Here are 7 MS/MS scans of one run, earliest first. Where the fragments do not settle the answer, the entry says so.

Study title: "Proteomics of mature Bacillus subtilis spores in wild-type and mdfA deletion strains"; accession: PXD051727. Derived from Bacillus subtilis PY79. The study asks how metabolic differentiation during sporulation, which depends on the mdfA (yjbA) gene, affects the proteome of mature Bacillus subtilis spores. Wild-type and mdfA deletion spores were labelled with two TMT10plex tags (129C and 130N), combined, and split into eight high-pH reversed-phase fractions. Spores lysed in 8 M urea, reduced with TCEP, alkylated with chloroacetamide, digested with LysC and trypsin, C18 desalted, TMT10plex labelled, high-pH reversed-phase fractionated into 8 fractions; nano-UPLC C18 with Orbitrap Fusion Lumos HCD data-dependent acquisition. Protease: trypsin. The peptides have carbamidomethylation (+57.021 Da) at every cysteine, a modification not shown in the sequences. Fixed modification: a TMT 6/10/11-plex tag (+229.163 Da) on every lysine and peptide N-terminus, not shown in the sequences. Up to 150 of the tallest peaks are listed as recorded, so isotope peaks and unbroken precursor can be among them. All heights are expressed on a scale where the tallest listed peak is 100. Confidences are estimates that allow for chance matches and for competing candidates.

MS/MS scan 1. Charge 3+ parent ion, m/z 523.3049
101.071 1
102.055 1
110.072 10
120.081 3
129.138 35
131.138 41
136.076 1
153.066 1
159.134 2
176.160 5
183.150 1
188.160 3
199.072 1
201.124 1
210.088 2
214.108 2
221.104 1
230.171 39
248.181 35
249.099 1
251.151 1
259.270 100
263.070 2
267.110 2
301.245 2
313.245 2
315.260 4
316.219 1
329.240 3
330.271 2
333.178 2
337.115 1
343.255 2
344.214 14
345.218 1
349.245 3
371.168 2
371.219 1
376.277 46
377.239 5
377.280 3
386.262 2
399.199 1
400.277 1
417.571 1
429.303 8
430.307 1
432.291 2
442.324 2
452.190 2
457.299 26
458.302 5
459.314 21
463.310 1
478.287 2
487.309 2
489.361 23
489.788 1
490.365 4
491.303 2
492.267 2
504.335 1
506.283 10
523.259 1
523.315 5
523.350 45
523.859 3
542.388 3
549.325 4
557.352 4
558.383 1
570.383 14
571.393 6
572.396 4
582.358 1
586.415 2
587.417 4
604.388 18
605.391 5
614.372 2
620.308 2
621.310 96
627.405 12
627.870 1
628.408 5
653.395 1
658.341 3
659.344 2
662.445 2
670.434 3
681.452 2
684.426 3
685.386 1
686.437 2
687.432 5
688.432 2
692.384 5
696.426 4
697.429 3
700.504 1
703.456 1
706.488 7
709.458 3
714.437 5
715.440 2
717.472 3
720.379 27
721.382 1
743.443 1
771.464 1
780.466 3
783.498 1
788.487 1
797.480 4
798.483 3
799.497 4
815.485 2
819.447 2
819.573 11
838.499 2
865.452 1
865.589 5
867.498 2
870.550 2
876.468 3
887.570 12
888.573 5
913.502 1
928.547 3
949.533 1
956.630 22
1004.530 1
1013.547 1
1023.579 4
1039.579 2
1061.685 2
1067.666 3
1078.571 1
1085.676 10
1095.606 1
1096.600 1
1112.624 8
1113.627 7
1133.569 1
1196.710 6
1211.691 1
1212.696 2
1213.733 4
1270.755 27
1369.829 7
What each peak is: 376.277 is y1; 489.361 is y2; 604.388 is y3; 344.214 is b1; 457.299 is b2; 570.383 is b3; 627.405 is b4; 714.437 is b5; 815.485 is b6; 696.426 is b5-H2O; 797.480 is b6-H2O; 1013.547 is b8-CH4SO; 316.219 is a1; 429.303 is a2; 542.388 is a3; 686.437 is a5; 230.171 is whole tag; 129.138 is reporter ion; 131.138 is reporter ion; 345.218 is b1 iso1; 377.280 is y1 iso1; 430.307 is a2 iso1; 458.302 is b2 iso1; 490.365 is y2 iso1; 605.391 is y3 iso1; 628.408 is b4 iso1; 697.429 is b5-H2O iso1; 715.440 is b5 iso1; 798.483 is b6-H2O iso1
Call: NIIGSTM[+15.9949]DLK selected as M+2 (confidence 99%)

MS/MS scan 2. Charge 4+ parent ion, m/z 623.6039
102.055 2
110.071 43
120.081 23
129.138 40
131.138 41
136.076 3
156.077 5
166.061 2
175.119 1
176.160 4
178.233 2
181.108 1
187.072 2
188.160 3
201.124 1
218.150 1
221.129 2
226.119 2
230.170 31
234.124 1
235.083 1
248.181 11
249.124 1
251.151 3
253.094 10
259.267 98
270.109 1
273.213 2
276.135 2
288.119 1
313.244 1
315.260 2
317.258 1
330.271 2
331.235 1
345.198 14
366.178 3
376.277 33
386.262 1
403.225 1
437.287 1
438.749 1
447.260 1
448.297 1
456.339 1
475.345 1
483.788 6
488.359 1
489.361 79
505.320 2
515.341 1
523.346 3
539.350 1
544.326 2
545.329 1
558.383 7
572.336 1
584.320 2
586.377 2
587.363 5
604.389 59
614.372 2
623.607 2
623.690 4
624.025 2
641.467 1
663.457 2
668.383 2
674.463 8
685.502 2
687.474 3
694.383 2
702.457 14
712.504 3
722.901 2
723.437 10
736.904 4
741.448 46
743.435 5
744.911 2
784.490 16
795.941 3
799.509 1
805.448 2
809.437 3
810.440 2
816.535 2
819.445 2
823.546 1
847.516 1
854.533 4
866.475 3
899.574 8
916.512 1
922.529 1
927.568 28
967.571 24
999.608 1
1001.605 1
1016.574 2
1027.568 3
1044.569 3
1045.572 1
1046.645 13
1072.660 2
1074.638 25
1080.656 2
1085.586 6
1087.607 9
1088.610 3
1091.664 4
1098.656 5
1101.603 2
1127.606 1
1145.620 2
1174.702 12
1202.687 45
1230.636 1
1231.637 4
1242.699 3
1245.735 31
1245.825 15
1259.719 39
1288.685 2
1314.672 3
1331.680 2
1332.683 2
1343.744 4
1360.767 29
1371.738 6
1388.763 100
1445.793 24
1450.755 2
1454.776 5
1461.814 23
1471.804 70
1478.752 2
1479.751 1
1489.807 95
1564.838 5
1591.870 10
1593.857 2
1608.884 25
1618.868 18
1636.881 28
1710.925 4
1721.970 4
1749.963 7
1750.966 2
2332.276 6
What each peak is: 376.277 is y1; 489.361 is y2; 604.389 is y3; 741.448 is y4; 854.533 is y5; 1001.605 is y6; 345.198 is b1; 702.457 is b2; 799.509 is b3; 927.568 is b4; 1074.638 is b5; 1202.687 is b6; 1259.719 is b7; 1388.763 is b8; 1489.807 is b9; 1636.881 is b10; 1749.963 is b11; 586.377 is y3-H2O; 587.363 is y3-NH3; 723.437 is y4-H2O; 1242.699 is b7-NH3; 1371.738 is b8-NH3; 1471.804 is b9-H2O; 1618.868 is b10-H2O; 866.475 is b11-H2O^2; 674.463 is a2; 899.574 is a4; 1046.645 is a5; 1174.702 is a6; 1360.767 is a8; 1461.814 is a9; 1608.884 is a10; 1721.970 is a11; 187.072 is GE internal; 221.129 is TF-CO internal; 226.119 is PQ internal; 249.124 is TF internal; 251.151 is IH internal; 253.094 is HN[+0.9840] internal; 270.109 is GET-H2O internal; 276.135 is QF internal; 288.119 is GET internal; 366.178 is IHN[+0.9840] internal; 102.055 is imm(E); 110.071 is imm(H); 120.081 is imm(F); 230.170 is whole tag; 129.138 is reporter ion; 131.138 is reporter ion; 1750.966 is b11 iso1
Call: DKPQFQGETFIHN[+0.9840]LK selected as M+1 (confidence 90%)

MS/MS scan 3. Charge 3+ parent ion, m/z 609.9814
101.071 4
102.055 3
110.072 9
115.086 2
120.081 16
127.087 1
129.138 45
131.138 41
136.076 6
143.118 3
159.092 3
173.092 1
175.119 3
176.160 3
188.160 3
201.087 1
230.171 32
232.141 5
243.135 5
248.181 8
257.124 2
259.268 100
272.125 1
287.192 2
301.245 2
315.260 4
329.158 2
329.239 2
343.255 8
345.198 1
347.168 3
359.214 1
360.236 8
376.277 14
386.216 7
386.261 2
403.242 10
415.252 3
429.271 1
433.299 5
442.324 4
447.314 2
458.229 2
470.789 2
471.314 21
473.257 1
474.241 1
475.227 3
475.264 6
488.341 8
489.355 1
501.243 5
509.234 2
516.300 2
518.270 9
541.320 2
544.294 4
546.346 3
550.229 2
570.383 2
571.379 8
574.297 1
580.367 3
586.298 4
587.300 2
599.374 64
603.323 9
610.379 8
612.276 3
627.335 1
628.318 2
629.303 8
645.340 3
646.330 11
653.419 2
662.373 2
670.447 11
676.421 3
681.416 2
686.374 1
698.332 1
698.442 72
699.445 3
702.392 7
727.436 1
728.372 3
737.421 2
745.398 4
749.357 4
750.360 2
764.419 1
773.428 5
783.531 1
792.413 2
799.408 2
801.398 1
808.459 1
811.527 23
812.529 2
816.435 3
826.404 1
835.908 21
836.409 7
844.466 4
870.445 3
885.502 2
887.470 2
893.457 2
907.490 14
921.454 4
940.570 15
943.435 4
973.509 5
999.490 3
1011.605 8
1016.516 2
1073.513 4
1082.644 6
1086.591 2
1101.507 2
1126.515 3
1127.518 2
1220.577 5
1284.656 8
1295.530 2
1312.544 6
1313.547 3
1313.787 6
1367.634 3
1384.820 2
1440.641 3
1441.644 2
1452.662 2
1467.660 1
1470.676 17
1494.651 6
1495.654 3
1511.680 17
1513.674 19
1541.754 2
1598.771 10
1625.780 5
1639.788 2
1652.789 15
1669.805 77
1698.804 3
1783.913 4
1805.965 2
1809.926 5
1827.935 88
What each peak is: 376.277 is y1; 433.299 is y2; 580.367 is y3; 727.436 is y4; 885.502 is y6; 1284.656 is y9; 1541.754 is y11; 287.192 is b1; 415.252 is b2; 544.294 is b3; 645.340 is b4; 792.413 is b5; 943.435 is b6; 1101.507 is b8; 1452.662 is b11; 627.335 is b4-H2O; 628.318 is b4-NH3; 516.300 is a3; 764.419 is a5; 1073.513 is a8; 1827.935 is precursor; 101.071 is imm(Q); 102.055 is imm(E); 120.081 is imm(F); 230.171 is whole tag; 129.138 is reporter ion; 131.138 is reporter ion
Call: GQETFEASFFGK with a sodium ion in place of a proton (+21.982 Da) (unlocalised) (confidence 40%)

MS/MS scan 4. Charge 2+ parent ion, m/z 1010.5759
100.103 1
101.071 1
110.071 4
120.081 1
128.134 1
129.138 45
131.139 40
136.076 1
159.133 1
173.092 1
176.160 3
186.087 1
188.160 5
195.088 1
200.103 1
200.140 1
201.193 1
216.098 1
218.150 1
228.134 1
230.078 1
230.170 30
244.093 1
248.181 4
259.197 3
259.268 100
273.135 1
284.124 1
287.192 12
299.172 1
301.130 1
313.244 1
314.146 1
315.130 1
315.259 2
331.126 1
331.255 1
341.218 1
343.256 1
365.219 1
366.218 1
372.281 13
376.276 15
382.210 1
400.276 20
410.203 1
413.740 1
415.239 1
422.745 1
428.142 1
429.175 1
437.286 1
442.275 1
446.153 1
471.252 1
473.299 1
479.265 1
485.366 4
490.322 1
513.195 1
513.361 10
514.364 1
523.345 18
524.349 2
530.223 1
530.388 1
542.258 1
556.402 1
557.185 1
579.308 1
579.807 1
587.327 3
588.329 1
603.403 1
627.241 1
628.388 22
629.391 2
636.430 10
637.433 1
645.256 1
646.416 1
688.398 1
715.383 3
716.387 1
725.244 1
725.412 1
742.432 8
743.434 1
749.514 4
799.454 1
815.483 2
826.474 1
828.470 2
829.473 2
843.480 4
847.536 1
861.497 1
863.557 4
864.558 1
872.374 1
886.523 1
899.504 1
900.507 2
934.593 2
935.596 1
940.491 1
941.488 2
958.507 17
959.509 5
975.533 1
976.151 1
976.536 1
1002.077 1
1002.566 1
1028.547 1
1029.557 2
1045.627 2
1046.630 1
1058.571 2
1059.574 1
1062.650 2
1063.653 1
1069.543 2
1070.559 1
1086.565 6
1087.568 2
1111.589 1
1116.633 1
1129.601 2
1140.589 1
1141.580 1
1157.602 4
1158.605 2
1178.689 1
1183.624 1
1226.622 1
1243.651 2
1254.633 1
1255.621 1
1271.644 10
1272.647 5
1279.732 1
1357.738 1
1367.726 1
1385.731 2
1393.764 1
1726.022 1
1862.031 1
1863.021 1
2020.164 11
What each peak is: 376.276 is y1; 523.345 is y2; 636.430 is y3; 749.514 is y4; 863.557 is y5; 934.593 is y6; 1062.650 is y7; 287.192 is b1; 400.276 is b2; 513.361 is b3; 628.388 is b4; 742.432 is b5; 843.480 is b6; 958.507 is b7; 1086.565 is b8; 1157.602 is b9; 1271.644 is b10; 1045.627 is y7-NH3; 940.491 is b7-H2O; 941.488 is b7-NH3; 1069.543 is b8-NH3; 259.197 is a1; 372.281 is a2; 485.366 is a3; 815.483 is a6; 1058.571 is a8; 1129.601 is a9; 1243.651 is a10; 2020.164 is precursor; 186.087 is AN internal; 200.103 is QA internal; 200.140 is NI-CO internal; 216.098 is NT internal; 228.134 is NI internal; 230.078 is N[+0.9840]N internal; 244.093 is DQ internal; 299.172 is ANI internal; 314.146 is QAN internal; 315.130 is DQA internal; 331.126 is N[+0.9840]NT internal; 341.218 is NII internal; 429.175 is DQAN internal; 446.153 is N[+0.9840]NTD internal; 101.071 is imm(Q); 120.081 is imm(F); 230.170 is whole tag; 128.134 is reporter ion; 129.138 is reporter ion; 131.139 is reporter ion; 514.364 is b3 iso1; 524.349 is y2 iso1; 629.391 is b4 iso1; 637.433 is y3 iso1; 743.434 is b5 iso1; 864.558 is y5 iso1; 935.596 is y6 iso1; 959.509 is b7 iso1; 1046.630 is y7-NH3 iso1; 1059.574 is a8 iso1; 1063.653 is y7 iso1; 1087.568 is b8 iso1; 1158.605 is b9 iso1; 1272.647 is b10 iso1
Call: GLIN[+0.9840]NTDQANIIFK (confidence 98%)

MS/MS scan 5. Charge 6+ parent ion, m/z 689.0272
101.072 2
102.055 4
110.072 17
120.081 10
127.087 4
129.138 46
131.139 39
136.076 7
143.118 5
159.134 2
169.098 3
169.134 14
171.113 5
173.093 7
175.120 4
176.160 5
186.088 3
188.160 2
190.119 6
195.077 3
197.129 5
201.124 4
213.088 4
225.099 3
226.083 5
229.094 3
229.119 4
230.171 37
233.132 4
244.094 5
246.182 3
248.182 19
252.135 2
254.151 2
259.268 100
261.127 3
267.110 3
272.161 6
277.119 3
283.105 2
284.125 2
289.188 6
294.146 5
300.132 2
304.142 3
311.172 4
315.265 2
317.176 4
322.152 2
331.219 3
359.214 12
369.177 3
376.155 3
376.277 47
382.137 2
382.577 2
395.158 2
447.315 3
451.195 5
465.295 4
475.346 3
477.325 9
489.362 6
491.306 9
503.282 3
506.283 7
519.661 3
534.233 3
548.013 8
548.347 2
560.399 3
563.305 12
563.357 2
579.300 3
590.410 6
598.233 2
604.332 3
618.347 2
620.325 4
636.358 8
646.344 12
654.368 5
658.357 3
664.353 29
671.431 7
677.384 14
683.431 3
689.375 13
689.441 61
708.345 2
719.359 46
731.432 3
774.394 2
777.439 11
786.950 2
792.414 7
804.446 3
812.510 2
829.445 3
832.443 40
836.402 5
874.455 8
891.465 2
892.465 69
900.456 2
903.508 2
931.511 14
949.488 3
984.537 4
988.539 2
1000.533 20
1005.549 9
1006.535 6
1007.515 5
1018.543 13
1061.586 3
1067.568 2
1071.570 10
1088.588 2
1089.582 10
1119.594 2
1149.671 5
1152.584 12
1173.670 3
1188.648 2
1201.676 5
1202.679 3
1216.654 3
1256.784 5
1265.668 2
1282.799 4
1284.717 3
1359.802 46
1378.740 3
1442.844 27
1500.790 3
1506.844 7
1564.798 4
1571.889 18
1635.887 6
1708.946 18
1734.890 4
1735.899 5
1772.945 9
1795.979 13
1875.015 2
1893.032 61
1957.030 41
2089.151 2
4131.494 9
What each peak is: 376.277 is y1; 359.214 is b1; 506.283 is b2; 563.305 is b3; 664.353 is b4; 777.439 is b5; 892.465 is b6; 1005.549 is b7; 1152.584 is b8; 1265.668 is b9; 1564.798 is b12; 1734.890 is b14; 646.344 is b4-H2O; 874.455 is b6-H2O; 1088.588 is b8-CH4SO; 1201.676 is b9-CH4SO; 1500.790 is b12-CH4SO; 331.219 is a1; 636.358 is a4; 254.151 is GTL-H2O internal; 272.161 is GTL internal; 300.132 is NNA internal; 304.142 is PSH-H2O internal; 322.152 is PSH internal; 376.155 is DIM[+15.9949] internal; 451.195 is PSHE internal; 683.431 is PLKD internal; 102.055 is imm(E); 110.072 is imm(H); 120.081 is imm(F); 230.171 is whole tag; 129.138 is reporter ion; 131.139 is reporter ion; 1202.679 is b9-CH4SO iso1; 1735.899 is b14 iso1
Call: EFGTLDIM[+15.9949]INNAGLEN[+0.9840]PVPSHEMPLKDWEK (confidence 45%) / EFGTLDIM[+15.9949]INNAGLENPVPSHEMPLKDWEK selected as M+1 (confidence 35%)

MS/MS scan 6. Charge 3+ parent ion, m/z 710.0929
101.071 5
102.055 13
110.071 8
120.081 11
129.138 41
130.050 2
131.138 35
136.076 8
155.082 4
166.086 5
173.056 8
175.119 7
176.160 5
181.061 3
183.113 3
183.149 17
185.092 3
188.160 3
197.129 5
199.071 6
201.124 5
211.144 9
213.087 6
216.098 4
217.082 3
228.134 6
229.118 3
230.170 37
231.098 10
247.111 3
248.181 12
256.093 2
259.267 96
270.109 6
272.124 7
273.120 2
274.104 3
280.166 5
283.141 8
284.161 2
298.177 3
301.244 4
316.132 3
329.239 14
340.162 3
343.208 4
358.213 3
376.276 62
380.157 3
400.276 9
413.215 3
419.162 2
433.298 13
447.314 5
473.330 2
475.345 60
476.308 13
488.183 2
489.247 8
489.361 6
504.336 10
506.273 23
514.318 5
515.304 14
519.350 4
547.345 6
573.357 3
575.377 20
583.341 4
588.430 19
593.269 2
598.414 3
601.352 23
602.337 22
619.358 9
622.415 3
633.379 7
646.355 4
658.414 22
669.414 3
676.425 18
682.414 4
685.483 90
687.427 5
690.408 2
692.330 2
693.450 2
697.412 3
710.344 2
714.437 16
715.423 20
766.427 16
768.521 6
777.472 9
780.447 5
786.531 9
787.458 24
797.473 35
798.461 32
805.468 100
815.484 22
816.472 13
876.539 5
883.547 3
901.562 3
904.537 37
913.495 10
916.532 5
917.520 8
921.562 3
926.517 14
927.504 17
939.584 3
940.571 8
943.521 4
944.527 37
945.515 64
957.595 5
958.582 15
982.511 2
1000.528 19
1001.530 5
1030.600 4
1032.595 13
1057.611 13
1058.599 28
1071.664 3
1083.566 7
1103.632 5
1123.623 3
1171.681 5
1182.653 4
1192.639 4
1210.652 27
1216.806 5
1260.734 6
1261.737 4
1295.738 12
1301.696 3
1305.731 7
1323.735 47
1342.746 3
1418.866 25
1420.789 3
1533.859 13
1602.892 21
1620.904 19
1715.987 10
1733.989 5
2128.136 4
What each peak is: 376.276 is y1; 475.345 is y2; 588.430 is y3; 685.483 is y4; 786.531 is y5; 901.562 is y6; 958.582 is y7; 1071.664 is y8; 329.239 is b1; 400.276 is b2; 514.318 is b3; 601.352 is b4; 714.437 is b5; 815.484 is b6; 944.527 is b7; 1057.611 is b8; 1342.746 is b11; 768.521 is y5-H2O; 883.547 is y6-H2O; 940.571 is y7-H2O; 583.341 is b4-H2O; 697.412 is b5-NH3; 797.473 is b6-H2O; 798.461 is b6-NH3; 926.517 is b7-H2O; 927.504 is b7-NH3; 301.244 is a1; 573.357 is a4; 916.532 is a7; 256.093 is GN[+0.9840]T-H2O internal; 273.120 is ANS internal; 274.104 is GN[+0.9840]T internal; 102.055 is imm(E); 230.170 is whole tag; 129.138 is reporter ion; 131.138 is reporter ion
Call: VANSITELIGN[+0.9840]TPIVK (confidence 60%) / VAN[+0.9840]SITELIGNTPIVK (confidence 25%)

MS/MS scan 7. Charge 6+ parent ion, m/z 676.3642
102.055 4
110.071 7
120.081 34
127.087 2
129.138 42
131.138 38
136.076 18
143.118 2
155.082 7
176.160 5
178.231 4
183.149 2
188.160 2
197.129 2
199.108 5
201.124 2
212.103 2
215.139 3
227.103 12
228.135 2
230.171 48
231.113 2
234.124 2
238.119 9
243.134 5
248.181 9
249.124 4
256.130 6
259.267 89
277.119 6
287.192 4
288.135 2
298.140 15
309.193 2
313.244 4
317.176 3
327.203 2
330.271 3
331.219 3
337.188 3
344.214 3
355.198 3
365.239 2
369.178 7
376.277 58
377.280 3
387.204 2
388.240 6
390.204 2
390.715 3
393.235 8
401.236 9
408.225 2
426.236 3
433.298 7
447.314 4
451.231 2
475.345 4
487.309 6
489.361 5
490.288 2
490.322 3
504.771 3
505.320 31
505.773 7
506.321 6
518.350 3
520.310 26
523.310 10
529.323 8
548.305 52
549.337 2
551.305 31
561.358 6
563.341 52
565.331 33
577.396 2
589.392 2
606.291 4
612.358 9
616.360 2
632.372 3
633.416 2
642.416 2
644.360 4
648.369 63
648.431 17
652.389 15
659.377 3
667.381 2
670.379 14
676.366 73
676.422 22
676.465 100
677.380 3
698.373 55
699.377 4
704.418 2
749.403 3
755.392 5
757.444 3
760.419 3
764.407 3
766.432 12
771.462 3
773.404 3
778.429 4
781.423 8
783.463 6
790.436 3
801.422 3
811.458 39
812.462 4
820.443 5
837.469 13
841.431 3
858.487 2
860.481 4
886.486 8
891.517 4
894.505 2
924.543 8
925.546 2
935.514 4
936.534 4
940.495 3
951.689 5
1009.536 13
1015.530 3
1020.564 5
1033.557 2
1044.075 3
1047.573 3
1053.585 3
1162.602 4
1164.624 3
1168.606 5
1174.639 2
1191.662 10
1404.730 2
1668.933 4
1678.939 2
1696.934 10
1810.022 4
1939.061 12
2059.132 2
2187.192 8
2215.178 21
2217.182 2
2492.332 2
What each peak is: 376.277 is y1; 505.320 is y2; 652.389 is y3; 766.432 is y4; 837.469 is y5; 936.534 is y6; 1191.662 is y9; 331.219 is b1; 388.240 is b2; 551.305 is b3; 698.373 is b4; 811.458 is b5; 924.543 is b6; 1053.585 is b7; 1168.606 is b8; 1696.934 is b11; 1810.022 is b12; 1939.061 is b13; 2215.178 is b15; 1164.624 is b16^2; 487.309 is y2-H2O; 749.403 is y4-NH3; 820.443 is y5-NH3; 1020.564 is y7-NH3; 1174.639 is y9-NH3; 1678.939 is b11-H2O; 523.310 is a3; 670.379 is a4; 783.463 is a5; 1668.933 is a11; 2187.192 is a15; 238.119 is PGT-H2O internal; 256.130 is PGT internal; 298.140 is PEA internal; 355.198 is PGTV internal; 369.178 is PEAA internal; 390.204 is IEF internal; 426.236 is PGTVA internal; 642.416 is GNKI internal; 644.360 is DGNK internal; 102.055 is imm(E); 120.081 is imm(F); 136.076 is imm(Y); 230.171 is whole tag; 129.138 is reporter ion; 131.138 is reporter ion; 377.280 is y1 iso1; 506.321 is y2 iso1; 699.377 is b4 iso1; 812.462 is b5 iso1; 925.546 is b6 iso1
Call: TGYFLLEDGNKIEFELYPEAAPGTVANFEK selected as M+3 (confidence 99%)